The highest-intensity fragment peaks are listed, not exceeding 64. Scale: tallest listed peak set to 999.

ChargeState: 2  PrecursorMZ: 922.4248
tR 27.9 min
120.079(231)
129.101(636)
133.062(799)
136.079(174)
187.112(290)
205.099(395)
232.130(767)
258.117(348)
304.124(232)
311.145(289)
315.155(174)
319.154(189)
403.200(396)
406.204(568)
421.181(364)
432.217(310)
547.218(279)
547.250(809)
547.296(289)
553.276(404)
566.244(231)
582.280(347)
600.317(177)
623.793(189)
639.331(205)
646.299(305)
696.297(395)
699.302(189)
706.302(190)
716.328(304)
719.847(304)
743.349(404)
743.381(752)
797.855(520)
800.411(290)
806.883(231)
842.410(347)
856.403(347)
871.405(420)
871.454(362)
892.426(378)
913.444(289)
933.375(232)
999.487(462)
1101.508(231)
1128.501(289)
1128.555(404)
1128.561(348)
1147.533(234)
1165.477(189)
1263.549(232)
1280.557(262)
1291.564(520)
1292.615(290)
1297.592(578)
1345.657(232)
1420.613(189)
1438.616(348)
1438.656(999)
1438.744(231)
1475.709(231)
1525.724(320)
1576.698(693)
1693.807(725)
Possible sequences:
1) TMKADPVGAQEYFSSVN	very high
Precursor mass error: -5.8 ppm
Bond coverage: 11 of 16
From protein: Antioxidant, AhpC/TSA family (X801_08090, A0A1S8WNV4)
Protein's organism: Opisthorchis viverrini
Observed mass: 1842.835 Da
Peak annotations:
1438.656  b13
547.250  b5
133.062  y1
232.130  y2
743.381  b7
1693.807  b16-H2O
1297.592  y12
797.855  b15-H2O++
999.487  b10
553.276  y5
1128.555  b11
205.099  a2
871.454  b9
856.403  b16++
1525.724  b14
646.299  b12++
716.328  y6
719.847  b13++
800.411  b8
913.444  precursor-H2O++
1280.557  y12-NH3
120.079  immonium F
806.883  b15++
1101.508  y10
699.302  y6-NH3
136.079  immonium Y

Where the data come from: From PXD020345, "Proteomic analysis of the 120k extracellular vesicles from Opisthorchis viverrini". Species: Opisthorchis viverrini. Experimental condition: material: 120k extracellular vesicles from adult worm excretory/secretory products; medium: RPMI 1640 with 1% glucose; extract: surface peptides (trypsin shaving). Digestion of the proteins employed trypsin. What were the spectra measured on? TripleTOF 6600.